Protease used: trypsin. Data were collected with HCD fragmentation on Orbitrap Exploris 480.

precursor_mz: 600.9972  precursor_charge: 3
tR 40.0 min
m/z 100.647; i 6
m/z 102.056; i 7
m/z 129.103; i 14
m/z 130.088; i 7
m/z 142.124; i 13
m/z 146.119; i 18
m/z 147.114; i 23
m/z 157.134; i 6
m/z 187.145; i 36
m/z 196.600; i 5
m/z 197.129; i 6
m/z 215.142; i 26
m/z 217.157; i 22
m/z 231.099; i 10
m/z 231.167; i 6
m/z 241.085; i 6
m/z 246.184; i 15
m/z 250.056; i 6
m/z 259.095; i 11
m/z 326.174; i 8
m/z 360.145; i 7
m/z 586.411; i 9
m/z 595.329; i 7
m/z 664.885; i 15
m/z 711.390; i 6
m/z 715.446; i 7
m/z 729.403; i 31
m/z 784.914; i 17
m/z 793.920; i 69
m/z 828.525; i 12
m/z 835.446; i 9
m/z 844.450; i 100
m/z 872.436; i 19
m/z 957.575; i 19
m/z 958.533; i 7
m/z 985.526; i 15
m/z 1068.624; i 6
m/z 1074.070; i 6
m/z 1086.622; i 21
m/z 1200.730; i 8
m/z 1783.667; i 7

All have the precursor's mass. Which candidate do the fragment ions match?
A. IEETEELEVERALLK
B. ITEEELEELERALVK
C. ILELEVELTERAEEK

Best fit: B
Ion types: b and y; matched: 6 for A, 12 for B and 2 for C.

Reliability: secure
Annotated peaks: 147.114 = y1 | 246.184 = y2 | 586.411 = y5 | 715.446 = y6 | 828.525 = y7 | 957.575 = y8 | 1086.622 = y9 | 664.885 = y11++ | 729.403 = y12++ | 793.920 = y13++ | 844.450 = y14++ | 215.142 = b2 | 129.103 = y1-H2O | 130.088 = y1-NH3 | 1068.624 = y9-H2O | 784.914 = y13-H2O++ | 835.446 = y14-H2O++ | 197.129 = b2-H2O | 326.174 = b3-H2O | 187.145 = a2 | 595.329 = p-NH3+++ | 231.099 = TE internal | 241.085 = EE-H2O internal | 259.095 = EE internal | 360.145 = TEE internal | 102.056 = Imm-E